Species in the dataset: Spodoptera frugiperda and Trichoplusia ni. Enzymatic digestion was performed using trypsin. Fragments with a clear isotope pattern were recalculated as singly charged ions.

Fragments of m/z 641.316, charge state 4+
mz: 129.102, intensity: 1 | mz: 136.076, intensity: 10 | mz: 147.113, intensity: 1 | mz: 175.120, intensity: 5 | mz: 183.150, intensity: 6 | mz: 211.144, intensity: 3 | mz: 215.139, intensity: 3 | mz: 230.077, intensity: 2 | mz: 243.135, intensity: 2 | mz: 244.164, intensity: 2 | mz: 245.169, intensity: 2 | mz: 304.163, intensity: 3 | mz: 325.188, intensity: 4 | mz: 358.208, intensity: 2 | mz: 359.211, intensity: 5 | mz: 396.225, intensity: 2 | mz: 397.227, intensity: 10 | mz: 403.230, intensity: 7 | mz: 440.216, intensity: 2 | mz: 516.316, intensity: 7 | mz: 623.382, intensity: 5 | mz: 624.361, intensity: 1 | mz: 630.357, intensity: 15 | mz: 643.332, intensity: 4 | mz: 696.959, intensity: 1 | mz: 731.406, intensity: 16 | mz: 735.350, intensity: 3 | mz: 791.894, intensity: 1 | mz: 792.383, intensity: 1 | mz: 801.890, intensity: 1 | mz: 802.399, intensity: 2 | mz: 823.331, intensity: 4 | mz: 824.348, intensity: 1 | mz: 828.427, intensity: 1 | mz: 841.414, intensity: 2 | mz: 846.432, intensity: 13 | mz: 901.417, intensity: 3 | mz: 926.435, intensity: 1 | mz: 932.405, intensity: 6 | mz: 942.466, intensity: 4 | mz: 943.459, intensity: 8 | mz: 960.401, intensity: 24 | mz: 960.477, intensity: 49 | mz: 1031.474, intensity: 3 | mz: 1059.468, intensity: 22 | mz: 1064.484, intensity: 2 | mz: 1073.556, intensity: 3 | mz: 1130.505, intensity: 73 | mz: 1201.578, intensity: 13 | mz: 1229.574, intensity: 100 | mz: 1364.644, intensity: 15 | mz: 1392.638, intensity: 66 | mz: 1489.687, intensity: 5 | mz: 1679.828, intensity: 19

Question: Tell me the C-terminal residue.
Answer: Arginine, i.e. R.

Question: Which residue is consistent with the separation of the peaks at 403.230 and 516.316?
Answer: Spacing 113.086 -> leucine or isoleucine (L/I), residue mass 113.084.

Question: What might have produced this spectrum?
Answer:
1. MRYEAGDHVAVYPINDTNLVER	0.99

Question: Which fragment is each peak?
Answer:
136.076 → immonium Y
175.120 → y1
183.150 → PI-CO internal
211.144 → PI internal
230.077 → ND internal
304.163 → y2
325.188 → PIN internal
403.230 → y3
440.216 → PIND internal
516.316 → y4
630.357 → y5
731.406 → y6
801.890 → b14 2+
828.427 → y7-H2O
846.432 → y7
932.405 → a8
942.466 → y8-H2O
960.401 → b8
960.477 → y8
1031.474 → a9
1059.468 → b9
1073.556 → y9
1130.505 → b10
1201.578 → a11
1229.574 → b11
1364.644 → a12
1392.638 → b12
1489.687 → b13